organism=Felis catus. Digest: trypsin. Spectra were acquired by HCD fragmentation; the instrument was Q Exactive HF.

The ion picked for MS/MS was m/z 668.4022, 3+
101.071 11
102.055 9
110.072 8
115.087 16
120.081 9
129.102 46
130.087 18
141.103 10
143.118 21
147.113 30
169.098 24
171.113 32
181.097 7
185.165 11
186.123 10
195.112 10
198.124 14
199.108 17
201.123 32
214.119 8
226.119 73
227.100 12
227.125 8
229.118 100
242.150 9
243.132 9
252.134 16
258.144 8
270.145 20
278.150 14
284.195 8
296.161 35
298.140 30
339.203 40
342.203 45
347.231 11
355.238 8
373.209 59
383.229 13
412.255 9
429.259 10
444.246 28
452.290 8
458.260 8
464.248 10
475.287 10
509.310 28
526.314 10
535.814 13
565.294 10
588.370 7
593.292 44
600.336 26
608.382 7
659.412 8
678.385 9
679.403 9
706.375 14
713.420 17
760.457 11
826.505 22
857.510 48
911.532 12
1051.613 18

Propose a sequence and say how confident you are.
VELVPPTPAEIPTAIQSLK
Estimated probability: 0.90
Alternatives: none

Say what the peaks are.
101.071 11 imm. Q
102.055 9 imm. E
110.072 8 n/a
115.087 16 n/a
120.081 9 n/a
129.102 46 y1-H2O
130.087 18 y1-NH3
141.103 10 n/a
143.118 21 n/a
147.113 30 y1
169.098 24 n/a
171.113 32 n/a
181.097 7 n/a
185.165 11 n/a
186.123 10 n/a
195.112 10 n/a
198.124 14 n/a
199.108 17 n/a
201.123 32 a2
214.119 8 n/a
226.119 73 n/a
227.100 12 n/a
227.125 8 n/a
229.118 100 b2
242.150 9 n/a
243.132 9 n/a
252.134 16 TPA-H2O internal
258.144 8 n/a
270.145 20 TPA internal
278.150 14 PPT-H2O internal
284.195 8 n/a
296.161 35 PPT internal
298.140 30 PAE internal
339.203 40 n/a
342.203 45 b3
347.231 11 y3
355.238 8 n/a
373.209 59 n/a
383.229 13 IPTA internal
412.255 9 n/a
429.259 10 y8++
444.246 28 n/a
452.290 8 n/a
458.260 8 y4-NH3
464.248 10 PPTPA internal
475.287 10 y4
509.310 28 n/a
526.314 10 n/a
535.814 13 n/a
565.294 10 n/a
588.370 7 y5
593.292 44 PPTPAE internal
600.336 26 n/a
608.382 7 n/a
659.412 8 y6
678.385 9 n/a
679.403 9 n/a
706.375 14 n/a
713.420 17 n/a
760.457 11 y7
826.505 22 n/a
857.510 48 y8
911.532 12 n/a
1051.613 18 n/a
Probably mixed in: GLLPQLLGVAPEK (2+), giving b2 at 171.113, b3 at 284.195, y3 at 373.209, y4 at 444.246, b5 at 509.310, y6 at 600.336, y7 at 713.420, y8 at 826.505, y10 at 1051.613